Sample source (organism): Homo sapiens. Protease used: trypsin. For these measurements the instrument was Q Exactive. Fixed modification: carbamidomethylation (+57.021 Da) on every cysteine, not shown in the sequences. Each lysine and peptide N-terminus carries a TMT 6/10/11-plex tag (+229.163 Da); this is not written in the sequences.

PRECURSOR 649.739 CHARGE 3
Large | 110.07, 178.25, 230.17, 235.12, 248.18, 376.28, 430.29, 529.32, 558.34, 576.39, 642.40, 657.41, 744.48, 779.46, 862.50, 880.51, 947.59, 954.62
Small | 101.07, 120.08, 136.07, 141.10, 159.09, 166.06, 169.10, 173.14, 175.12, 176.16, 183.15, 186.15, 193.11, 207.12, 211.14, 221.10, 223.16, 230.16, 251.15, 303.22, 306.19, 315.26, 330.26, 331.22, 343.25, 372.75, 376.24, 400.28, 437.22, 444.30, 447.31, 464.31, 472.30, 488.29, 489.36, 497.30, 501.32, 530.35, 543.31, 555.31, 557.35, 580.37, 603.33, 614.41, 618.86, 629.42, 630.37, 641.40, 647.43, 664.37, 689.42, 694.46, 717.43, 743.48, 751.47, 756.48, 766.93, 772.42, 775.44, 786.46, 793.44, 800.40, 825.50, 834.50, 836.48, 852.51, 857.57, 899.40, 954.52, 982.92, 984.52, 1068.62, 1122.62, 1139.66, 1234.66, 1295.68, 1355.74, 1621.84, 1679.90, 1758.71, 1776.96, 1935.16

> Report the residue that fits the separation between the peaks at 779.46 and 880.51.
The separation is 101.05, consistent with threonine (T) at residue mass 101.05.

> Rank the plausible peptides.
LGEIHTLPLPASLK
Probability correct: 99%
Lower-ranked matches: none

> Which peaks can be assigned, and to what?
tag ion at 230.17; imm. H at 110.07; y5 at 744.48; b4 at 642.40; b3 at 529.32; b6-H2O at 862.50; b5 at 779.46; y1 at 376.28; b6 at 880.51; y3 at 576.39; y7 at 954.62; y4 at 647.43; internal LP-CO at 183.15; b1 at 343.25; a4 at 614.41; a6 at 852.51; a1 at 315.26; y2 at 489.36; y4-H2O at 629.42; a3 at 501.32; internal PA at 169.10; internal PA-CO at 141.10; internal LP at 211.14; y6 at 857.57; internal IH at 251.15; y5^2 at 372.75; b7^2 at 497.30; internal IH-CO at 223.16; a5 at 751.47; b7-H2O^2 at 488.29; b2 at 400.28

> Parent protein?
SPRY domain-containing SOCS box protein 1 (SPSB1, Q96BD6), residues 254 to 267.

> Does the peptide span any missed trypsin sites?
It has none.

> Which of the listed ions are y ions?
y1, y2, y3, y4, y5, y6 and y7.

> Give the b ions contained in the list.
b1, b2, b3, b4, b5, b6 and b7.